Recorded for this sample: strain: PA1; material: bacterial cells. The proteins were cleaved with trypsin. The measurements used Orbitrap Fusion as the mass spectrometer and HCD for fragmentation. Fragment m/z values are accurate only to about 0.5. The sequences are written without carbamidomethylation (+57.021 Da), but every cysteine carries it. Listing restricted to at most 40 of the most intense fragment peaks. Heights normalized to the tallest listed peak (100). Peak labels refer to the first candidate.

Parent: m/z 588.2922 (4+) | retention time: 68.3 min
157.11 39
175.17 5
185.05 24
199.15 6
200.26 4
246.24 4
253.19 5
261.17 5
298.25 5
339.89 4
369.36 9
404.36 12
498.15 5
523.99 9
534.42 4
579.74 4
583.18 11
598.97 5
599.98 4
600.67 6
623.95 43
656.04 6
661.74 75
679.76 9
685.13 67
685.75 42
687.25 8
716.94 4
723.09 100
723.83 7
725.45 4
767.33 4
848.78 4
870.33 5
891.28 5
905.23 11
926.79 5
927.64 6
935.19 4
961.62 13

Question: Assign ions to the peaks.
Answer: a2 or y1-H2O = 157.11, y1 = 175.17, b2 = 185.05, y2 = 246.24, b3 = 298.25, y5²⁺ = 339.89, b4 = 369.36, y6²⁺ = 404.36, y12³⁺ = 523.99, y8²⁺ = 534.42, y9²⁺ = 598.97, y15³⁺ = 623.95, y16³⁺ = 661.74, y17³⁺ = 685.13, y18³⁺ = 723.09, y15²⁺ = 935.19

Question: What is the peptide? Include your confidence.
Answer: ALLAIANDESREMEERFEAR [99%]

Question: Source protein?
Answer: Small ribosomal subunit protein uS14 (rpsN, A9W4S7), residues 26 to 45.